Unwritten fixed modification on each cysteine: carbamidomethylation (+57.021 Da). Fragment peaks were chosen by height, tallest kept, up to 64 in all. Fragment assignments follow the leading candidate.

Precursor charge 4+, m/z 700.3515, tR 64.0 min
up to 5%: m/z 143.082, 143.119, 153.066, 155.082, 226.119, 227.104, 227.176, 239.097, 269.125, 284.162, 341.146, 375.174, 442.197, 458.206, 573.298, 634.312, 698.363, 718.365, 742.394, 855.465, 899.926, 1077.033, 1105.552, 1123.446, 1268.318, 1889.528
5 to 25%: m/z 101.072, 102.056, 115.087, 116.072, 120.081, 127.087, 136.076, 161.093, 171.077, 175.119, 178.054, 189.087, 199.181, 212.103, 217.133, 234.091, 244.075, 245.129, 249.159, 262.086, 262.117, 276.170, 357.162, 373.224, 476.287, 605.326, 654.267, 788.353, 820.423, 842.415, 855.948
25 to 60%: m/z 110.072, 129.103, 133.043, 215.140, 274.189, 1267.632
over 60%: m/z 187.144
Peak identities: {"175.119": "y1 +R", "276.170": "y2 +T", "476.287": "y4 +LS", "605.326": "y5 +E", "742.394": "y6 +H", "855.465": "y7 +L", "1267.632": "y11", "634.312": "y11 2+", "698.363": "y12 2+ +K", "820.423": "y14 2+ +PF", "855.948": "y15 2+ +A", "215.140": "b2 +TL", "375.174": "b3 +C", "357.162": "b3-H2O", "458.206": "b4-H2O", "187.144": "a2", "127.087": "int. GP-CO", "155.082": "int. GP", "161.093": "int. ST-CO", "171.077": "int. ST-H2O", "189.087": "int. ST", "212.103": "int. PN", "217.133": "int. PF-CO", "227.104": "int. PE", "234.091": "int. CT-CO", "244.075": "int. CT-H2O", "245.129": "int. PF", "262.086": "int. CT", "269.125": "int. GPN", "341.146": "int. PNE", "373.224": "int. PFK", "442.197": "int. PNET", "102.056": "Imm-E", "110.072": "Imm-H", "120.081": "Imm-F", "133.043": "Imm-C(cam)"}
Best match: TLCTLGPNETAPFKPEGELHELSTR as its M+1 isotope - 0.70; alternatively TLCTLGPN[Deamidated]ETAPFKPEGELHELSTR - 0.20
The extra dalton could be deamidation or an isotope peak.
Source protein: Neurobeachin-like protein 2 (NBEAL2, Q6ZNJ1)

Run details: The biological source of the sample is Homo sapiens. Digestion enzyme: trypsin. Method used for fragmentation: HCD.